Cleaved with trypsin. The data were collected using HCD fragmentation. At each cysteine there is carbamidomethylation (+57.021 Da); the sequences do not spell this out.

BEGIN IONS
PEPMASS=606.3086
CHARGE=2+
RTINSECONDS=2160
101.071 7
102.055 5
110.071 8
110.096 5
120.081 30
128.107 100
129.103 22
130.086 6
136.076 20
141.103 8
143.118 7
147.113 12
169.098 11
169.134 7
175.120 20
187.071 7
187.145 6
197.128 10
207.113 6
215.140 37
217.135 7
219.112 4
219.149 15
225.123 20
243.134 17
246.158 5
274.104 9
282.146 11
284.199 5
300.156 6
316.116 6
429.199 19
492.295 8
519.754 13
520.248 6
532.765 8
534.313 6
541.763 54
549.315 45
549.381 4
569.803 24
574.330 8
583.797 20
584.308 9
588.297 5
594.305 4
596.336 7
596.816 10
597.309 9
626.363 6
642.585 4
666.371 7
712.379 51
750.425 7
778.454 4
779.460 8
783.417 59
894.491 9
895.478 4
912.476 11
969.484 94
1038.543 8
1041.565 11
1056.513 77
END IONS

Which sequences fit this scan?
[+42.0106]-LSGEAYGFVAR
How sure: 99%

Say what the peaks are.
102.06,Imm-E
120.08,Imm-F
128.11,a1
136.08,Imm-Y
175.12,y1
187.07,int. GE
215.14,a2
225.12,b2-18
243.13,b2
246.16,y2
274.10,int. SGE
282.15,b3-18
300.16,b3
429.20,b4
492.30,y4
519.75,y10-18^2
520.25,y10-17^2
549.32,y5
712.38,y6
783.42,y7
969.48,y9
1056.51,y10

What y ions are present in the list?
y1, y2, y4, y5, y6, y7, y9 and y10.

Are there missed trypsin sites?
None.